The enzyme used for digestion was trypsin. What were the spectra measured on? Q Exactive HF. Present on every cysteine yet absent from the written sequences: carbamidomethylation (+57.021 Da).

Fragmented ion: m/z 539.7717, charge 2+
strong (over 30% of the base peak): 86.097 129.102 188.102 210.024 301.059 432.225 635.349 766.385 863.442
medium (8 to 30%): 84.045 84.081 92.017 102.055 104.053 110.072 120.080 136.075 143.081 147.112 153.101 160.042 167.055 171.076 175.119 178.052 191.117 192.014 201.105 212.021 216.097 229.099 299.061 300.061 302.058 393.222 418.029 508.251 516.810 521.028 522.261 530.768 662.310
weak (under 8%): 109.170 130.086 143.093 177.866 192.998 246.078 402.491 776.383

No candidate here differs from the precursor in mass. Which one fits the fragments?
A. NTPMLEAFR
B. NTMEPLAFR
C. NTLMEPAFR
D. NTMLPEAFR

(A)

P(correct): 99%
Assigned peaks:
84.045	immonium E-H2O
86.097	immonium L/I
102.055	immonium E
104.053	immonium M
120.080	immonium F
175.119	y1
188.102	a2
201.105	int PM-CO
216.097	b2
229.099	int PM
393.222	y3
432.225	y7++
522.261	y4
530.768	prec-H2O++
635.349	y5
766.385	y6
863.442	y7